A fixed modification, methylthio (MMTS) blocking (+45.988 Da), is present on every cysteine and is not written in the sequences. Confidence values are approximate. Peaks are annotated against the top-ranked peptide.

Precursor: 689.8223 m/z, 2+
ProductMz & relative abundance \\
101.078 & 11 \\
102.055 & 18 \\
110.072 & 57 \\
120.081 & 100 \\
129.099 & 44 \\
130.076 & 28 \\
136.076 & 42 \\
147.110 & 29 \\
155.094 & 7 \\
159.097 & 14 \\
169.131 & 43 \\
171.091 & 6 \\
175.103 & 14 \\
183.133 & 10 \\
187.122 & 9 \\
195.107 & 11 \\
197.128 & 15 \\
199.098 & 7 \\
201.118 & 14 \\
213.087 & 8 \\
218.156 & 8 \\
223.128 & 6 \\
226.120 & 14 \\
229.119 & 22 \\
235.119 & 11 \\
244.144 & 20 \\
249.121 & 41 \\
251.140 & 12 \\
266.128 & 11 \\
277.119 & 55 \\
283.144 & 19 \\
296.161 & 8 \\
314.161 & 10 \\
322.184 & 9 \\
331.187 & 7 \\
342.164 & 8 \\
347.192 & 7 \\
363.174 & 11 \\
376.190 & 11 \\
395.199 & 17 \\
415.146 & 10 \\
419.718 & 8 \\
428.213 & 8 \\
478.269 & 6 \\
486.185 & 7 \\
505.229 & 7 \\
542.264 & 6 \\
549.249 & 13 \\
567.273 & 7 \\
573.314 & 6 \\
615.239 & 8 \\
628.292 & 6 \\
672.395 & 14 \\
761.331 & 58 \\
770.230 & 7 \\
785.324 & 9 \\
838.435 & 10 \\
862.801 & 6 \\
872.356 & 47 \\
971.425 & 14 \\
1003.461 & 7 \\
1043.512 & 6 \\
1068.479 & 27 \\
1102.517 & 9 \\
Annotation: {"y1": 147.110, "y3": 347.192, "y5": 549.249, "y7": 761.331, "y9": 1003.461, "y10": 1102.517, "b2": 277.119, "b3": 376.190, "b4": 505.229, "a2": 249.121, "PDSD internal": 415.146, "PDSDA internal": 486.185, "immonium E": 102.055, "immonium F": 120.081}
Best match: FEVEIPDSDAEK (confidence 99%)
PTMs: none | Chemical formula: C60H91N13O24 | Calculated mass: 1377.6300 Da | Precursor error: +0.0 ppm | Intensity explained: 34% | Backbone bonds with an ion: 7 of 11 | From protein: Acyl carrier protein (acpP, A8FKM8) | Protein's organism: Campylobacter jejuni | Residues whose order the peaks leave open: F1-E2, P6-D7, S8-D9, A10-E11

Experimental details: The sample under study is from Campylobacter jejuni subsp. jejuni 81116. Experimental condition: strain: 81116; genome: CP000814; material: cells; extract: periplasmic proteins (osmotic shock, TCA precipitation); medium: BHI with 5% fetal bovine serum; time: 16-18 h; setting: microaerobic, 37 °C. Proteolysis: trypsin. Instrument for these spectra: Q Exactive.